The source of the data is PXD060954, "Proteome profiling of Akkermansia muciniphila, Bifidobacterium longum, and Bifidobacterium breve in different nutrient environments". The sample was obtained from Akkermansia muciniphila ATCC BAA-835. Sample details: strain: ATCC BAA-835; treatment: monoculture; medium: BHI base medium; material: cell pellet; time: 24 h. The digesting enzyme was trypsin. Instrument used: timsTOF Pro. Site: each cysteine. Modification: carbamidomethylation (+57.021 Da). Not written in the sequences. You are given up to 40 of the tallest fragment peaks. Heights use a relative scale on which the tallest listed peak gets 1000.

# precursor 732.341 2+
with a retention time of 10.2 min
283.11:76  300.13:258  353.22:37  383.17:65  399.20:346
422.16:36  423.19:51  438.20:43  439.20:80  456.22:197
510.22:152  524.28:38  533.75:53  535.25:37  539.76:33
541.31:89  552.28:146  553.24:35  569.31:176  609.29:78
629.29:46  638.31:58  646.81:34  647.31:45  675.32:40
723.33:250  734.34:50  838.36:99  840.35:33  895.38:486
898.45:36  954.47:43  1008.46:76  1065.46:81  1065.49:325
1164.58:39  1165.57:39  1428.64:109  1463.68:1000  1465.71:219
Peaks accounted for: 300.13 -> b3, 399.20 -> b4, 423.19 -> y3, 439.20 -> b5-NH3, 456.22 -> b5, 510.22 -> y4, 541.31 -> a6, 552.28 -> b6-NH3, 569.31 -> b6, 609.29 -> y5, 646.81 -> y12++, 647.31 -> y12++ 13C, 675.32 -> y13++, 723.33 -> y6, 838.36 -> y7, 895.38 -> y8, 954.47 -> b10, 1008.46 -> y9, 1065.49 -> y10, 1164.58 -> y11, 1165.57 -> y11 13C, 1463.68 -> p
Match: NGQVGIGDNVSM(ox)EK
P(correct): 99%
Intensity explained: 79%
Cleavages seen: 11 of 13
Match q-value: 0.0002
Source protein: Outer membrane autotransporter barrel domain protein (Amuc_0687, B2UPY9)
Protein positions: 153-166
Precursor neutral mass: 1462.667 Da
Cleavage: one end was not made by the enzyme
Residues whose order the peaks leave open: M12-K14